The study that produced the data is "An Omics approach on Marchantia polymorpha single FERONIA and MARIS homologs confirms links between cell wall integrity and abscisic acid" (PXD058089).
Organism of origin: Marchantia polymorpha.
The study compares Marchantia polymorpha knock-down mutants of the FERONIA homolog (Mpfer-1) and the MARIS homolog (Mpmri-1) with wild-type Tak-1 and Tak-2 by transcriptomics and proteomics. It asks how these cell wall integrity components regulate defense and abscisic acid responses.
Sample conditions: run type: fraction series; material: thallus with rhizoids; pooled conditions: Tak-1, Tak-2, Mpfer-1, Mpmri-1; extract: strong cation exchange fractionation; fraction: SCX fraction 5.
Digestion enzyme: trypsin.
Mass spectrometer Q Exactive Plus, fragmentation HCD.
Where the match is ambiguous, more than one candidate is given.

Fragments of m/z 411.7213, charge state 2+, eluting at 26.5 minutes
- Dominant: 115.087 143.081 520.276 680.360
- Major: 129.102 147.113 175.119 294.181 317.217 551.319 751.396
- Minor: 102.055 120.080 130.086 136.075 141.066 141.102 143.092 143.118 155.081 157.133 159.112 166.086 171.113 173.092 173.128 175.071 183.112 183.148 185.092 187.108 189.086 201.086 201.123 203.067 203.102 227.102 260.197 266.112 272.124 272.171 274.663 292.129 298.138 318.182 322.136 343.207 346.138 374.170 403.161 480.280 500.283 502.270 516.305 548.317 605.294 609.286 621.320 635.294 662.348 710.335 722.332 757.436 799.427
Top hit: AAEAYGLK
Probability: 0.99
Precursor mass error: -0.3 ppm | Matched intensity: 56% | Source protein: Conserved oligomeric Golgi complex subunit 6 (AXG93_3873s1100, A0A176VJL8) | Protein's organism: Marchantia polymorpha | Neutral mass: 821.428 Da | Order taken from the database: none
Ions assigned:
- a2, 115.087
- b2, 143.081
- y6, 680.360
- y5, 551.319
- y1-H2O, 129.102
- y1, 147.113
- y7, 751.396
- y3, 317.217
- y4, 480.280
- y1-NH3, 130.086
- imm Y, 136.075
- imm E, 102.055
- y6-H2O, 662.348
- int. AE-CO, 173.092
- int. AE, 201.086
- y2, 260.197
- int. GL-CO, 143.118
- int. GL, 171.113
- int. AYG, 292.129
- b3, 272.124